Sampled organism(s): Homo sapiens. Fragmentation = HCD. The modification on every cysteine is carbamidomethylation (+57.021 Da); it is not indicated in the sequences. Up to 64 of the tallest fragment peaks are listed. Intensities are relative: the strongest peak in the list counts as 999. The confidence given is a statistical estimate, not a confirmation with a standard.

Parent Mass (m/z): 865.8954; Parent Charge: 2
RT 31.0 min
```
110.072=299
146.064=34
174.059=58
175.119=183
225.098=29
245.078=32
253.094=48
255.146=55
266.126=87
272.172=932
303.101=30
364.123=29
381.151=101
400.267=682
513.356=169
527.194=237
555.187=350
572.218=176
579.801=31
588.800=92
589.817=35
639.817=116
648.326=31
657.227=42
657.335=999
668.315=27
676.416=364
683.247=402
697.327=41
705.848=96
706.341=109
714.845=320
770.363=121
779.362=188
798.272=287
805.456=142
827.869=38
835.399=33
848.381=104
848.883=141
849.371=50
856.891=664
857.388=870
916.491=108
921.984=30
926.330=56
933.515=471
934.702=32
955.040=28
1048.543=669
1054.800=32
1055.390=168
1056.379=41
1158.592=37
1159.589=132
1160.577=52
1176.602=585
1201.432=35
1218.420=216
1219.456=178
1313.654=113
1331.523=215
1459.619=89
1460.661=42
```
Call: (+42.01)-MEDHQDQEYIKPR
Posterior probability: 0.99
Alternatives: n/a
Modifications: acetylation on the N-terminus | Chemical formula: C73H111N21O26S | Bonds covered: 12 of 12 | Protein: UBX domain-containing protein 2B (UBXN2B, Q14CS0) | Organism: Homo sapiens | Neutral mass: 1729.776 Da | Order not shown by the fragments: none
What each peak is:
```
110.072=299 (imm(H))
146.064=34 (a1)
174.059=58 (b1)
175.119=183 (y1)
225.098=29 (internal DH-CO)
245.078=32 (internal ED)
253.094=48 (internal DH)
255.146=55 (y2-NH3)
266.126=87 (internal HQ)
272.172=932 (y2)
303.101=30 (b2)
364.123=29 (?)
381.151=101 (internal DHQ)
400.267=682 (y3)
513.356=169 (y4)
527.194=237 (a4)
555.187=350 (b4)
572.218=176 (?)
579.801=31 (y9-H2O²⁺)
588.800=92 (y9²⁺)
589.817=35 (?)
639.817=116 (?)
648.326=31 (y10-H2O²⁺)
657.227=42 (?)
657.335=999 (y10²⁺)
668.315=27 (?)
676.416=364 (y5)
683.247=402 (b5)
697.327=41 (?)
705.848=96 (y11-H2O²⁺)
706.341=109 (y11-NH3²⁺)
714.845=320 (y11²⁺)
770.363=121 (y12-H2O²⁺)
779.362=188 (y12²⁺)
798.272=287 (b6)
805.456=142 (y6)
827.869=38 (?)
835.399=33 (?)
848.381=104 (?)
848.883=141 (?)
849.371=50 (?)
856.891=664 (parent-H2O²⁺)
857.388=870 (parent-NH3²⁺)
916.491=108 (y7-NH3)
921.984=30 (?)
926.330=56 (b7)
933.515=471 (y7)
934.702=32 (?)
955.040=28 (?)
1048.543=669 (y8)
1054.800=32 (?)
1055.390=168 (?)
1056.379=41 (?)
1158.592=37 (y9-H2O)
1159.589=132 (?)
1160.577=52 (?)
1176.602=585 (y9)
1201.432=35 (?)
1218.420=216 (?)
1219.456=178 (?)
1313.654=113 (y10)
1331.523=215 (b10)
1459.619=89 (b11)
1460.661=42 (?)
```